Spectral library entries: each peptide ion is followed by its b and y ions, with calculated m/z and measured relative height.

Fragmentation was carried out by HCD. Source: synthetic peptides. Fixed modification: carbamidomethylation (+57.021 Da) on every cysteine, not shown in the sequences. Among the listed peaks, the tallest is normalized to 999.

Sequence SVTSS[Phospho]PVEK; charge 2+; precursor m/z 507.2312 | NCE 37
147.113	180	y1+
187.108	340	b2+
276.155	250	y2+
288.155	40	b3+
375.224	60	y3+
472.277	999	y4+
639.275	40	y5+
827.355	240	y7+

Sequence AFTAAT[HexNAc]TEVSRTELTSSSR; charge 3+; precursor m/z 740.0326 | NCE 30
175.119	220	y1+
219.113	480	b2+
320.160	250	b3+
462.235	70	b5+
537.263	240	y5+
562.289	90	y10++
611.823	360	y11++
650.347	330	y6+
676.344	110	y12++
726.868	430	y13++
878.932	250	y14++
880.437	120	y8+
914.450	320	y15++
949.969	210	y16++
1000.493	999	y17++

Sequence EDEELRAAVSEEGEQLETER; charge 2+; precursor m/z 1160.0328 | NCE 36
175.119	390	y1+
304.162	40	y2+
374.119	70	b3+
405.209	240	y3+
503.162	50	b4+
534.252	50	y4+
772.347	150	b6+
775.394	230	y6+
908.955	589	y16++
961.458	270	y8+
973.477	180	y17++
1013.490	70	b9+
1037.998	999	y18++
1090.501	220	y9+
1095.511	220	y19++
1219.544	50	y10+
1229.564	70	b11+
1306.576	230	y11+
1358.607	140	b12+
1476.681	160	y13+
1544.671	70	b14+
1547.718	190	y14+

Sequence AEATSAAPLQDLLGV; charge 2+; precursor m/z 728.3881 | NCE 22
118.086	20	y1+
175.108	170	y2+
201.087	50	b2+
272.124	60	b3+
288.192	150	y3+
373.172	70	b4+
401.276	20	y4+
460.204	40	b5+
516.303	50	y5+
531.241	200	b6+
602.278	559	b7+
644.361	50	y6+
699.331	10	b8+
757.445	10	y7+
812.415	30	b9+
854.498	999	y8+
925.535	190	y9+
940.473	40	b10+
996.572	30	y10+
1055.500	150	b11+
1083.604	40	y11+
1168.584	260	b12+
1184.652	20	y12+
1281.668	60	b13+
1338.690	30	b14+

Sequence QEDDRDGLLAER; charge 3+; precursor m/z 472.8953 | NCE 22
175.119	70	y1+
188.103	40	y3++
244.645	410	y4++
258.108	60	b2+
301.187	40	y5++
304.162	130	y2+
373.135	10	b3+
375.199	999	y3+
465.202	30	b8++
465.262	80	y8++
488.283	889	y4+
521.744	20	b9++
522.775	220	y9++
580.289	470	y10++
601.367	30	y5+
644.810	150	y11++
658.388	30	y6+
929.396	10	b8+

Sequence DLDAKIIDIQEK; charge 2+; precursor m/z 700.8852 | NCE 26
147.113	190	y1+
229.118	230	b2+
276.155	250	y2+
344.145	579	b3+
404.214	150	y3+
415.182	370	b4+
493.798	150	y8++
499.282	30	b9++
517.298	709	y4+
529.316	599	y9++
543.277	170	b5+
563.311	20	b10++
586.830	480	y10++
632.325	390	y5+
643.372	490	y11++
656.361	480	b6+
745.409	789	y6+
769.445	270	b7+
858.493	999	y7+
884.472	500	b8+
986.588	400	y8+
997.556	140	b9+
1057.625	150	y9+
1125.615	100	b10+
1172.652	140	y10+
1254.658	100	b11+